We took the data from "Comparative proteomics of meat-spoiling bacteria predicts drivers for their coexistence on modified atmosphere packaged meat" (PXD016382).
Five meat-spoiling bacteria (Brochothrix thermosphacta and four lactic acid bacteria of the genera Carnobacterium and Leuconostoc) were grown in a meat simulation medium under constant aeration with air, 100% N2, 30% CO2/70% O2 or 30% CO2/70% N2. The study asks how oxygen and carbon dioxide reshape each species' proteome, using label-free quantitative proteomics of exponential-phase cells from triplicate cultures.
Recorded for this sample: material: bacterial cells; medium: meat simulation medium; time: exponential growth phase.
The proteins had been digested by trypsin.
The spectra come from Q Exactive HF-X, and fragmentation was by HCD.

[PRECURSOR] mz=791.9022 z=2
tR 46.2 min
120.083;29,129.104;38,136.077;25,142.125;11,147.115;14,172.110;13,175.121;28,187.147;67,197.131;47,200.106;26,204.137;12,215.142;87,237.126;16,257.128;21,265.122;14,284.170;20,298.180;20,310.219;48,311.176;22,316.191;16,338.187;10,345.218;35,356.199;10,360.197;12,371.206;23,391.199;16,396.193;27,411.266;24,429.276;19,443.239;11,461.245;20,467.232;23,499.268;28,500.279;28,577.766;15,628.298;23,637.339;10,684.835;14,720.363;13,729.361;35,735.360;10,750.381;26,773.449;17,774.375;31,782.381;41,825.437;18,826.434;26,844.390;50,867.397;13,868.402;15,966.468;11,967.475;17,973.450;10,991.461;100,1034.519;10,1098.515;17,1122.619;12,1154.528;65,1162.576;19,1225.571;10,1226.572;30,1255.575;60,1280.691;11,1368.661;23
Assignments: 147.115 (y1), 371.206 (y3), 499.268 (y5), 729.361 (y7), 844.390 (y8), 991.461 (y9), 1154.528 (y10), 577.766 (y10(2+)), 1255.575 (y11), 1368.661 (y12), 684.835 (y12(2+)), 735.360 (y13(2+)), 215.142 (b2), 429.276 (b4), 129.104 (y1-H2O), 973.450 (y9-H2O), 197.131 (b2-H2O), 310.219 (b3-H2O), 411.266 (b4-H2O), 187.147 (a2), 237.126 (internal TY-CO), 265.122 (internal TY), 298.180 (internal TLT-H2O), 316.191 (internal TLT), 120.083 (F immonium), 136.077 (Y immonium)
Best match: ITLTYFDTEGASHK
Estimated probability: 0.99
Chemical formula: C71H107N17O24
Calculated monoisotopic mass: 1581.7675 Da
Explained intensity: 56%
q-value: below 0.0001
From protein: Peptide deformylase (def, A0A7Z8CXL8)
Location: 130-143
Measured neutral mass: 1581.790 Da
Probable co-eluting peptide: QAGVGAMVM(+15.99)SEISER (2+), giving 175.121 (y1), 200.106 (b2), 257.128 (b3), 356.199 (b4), 391.199 (y3), 720.363 (y6), 867.397 (y7), 966.468 (y8), 1225.571 (y11)